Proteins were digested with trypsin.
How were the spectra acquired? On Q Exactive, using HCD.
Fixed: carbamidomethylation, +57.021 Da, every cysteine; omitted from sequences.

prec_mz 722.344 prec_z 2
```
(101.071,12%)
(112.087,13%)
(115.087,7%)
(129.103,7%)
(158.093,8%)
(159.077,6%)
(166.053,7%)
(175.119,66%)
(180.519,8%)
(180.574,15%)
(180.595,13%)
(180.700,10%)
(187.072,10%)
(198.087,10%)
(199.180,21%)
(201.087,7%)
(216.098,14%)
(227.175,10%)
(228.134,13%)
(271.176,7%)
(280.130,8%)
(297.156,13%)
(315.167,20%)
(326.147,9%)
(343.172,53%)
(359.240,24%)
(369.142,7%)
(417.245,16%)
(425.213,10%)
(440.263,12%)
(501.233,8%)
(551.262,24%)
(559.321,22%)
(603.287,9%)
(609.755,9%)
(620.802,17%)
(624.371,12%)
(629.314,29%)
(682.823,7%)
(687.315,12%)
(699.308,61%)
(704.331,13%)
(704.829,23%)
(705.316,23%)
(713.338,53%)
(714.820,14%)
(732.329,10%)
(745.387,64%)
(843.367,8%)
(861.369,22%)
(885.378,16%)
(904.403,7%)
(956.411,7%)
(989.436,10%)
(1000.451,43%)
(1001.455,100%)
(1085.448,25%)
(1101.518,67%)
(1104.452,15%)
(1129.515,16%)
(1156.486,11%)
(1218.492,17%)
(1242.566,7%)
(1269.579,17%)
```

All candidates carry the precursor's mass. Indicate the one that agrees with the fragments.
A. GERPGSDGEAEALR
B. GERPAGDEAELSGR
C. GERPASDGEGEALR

Answer: A
Matched b and y ions per candidate: 15 for A, 7 for B and 11 for C.

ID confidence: 99%
Annotation: y11 at 1101.518; y1 at 175.119; y7 at 745.387; b7 at 699.308; precursor-H2O²⁺ at 713.338; b3 at 343.172; y12²⁺ at 629.314; b11 at 1085.448; y3 at 359.240; y11²⁺ at 551.262; y5 at 559.321; b13 at 1269.579; y12-NH3²⁺ at 620.802; b9 at 885.378; imm R-NH3 at 112.087; b12 at 1156.486; b2 at 187.072; b3-NH3 at 326.147; y1-NH3 at 158.093; y2-NH3 at 271.176; b10 at 956.411; internal EA at 201.087; a2 at 159.077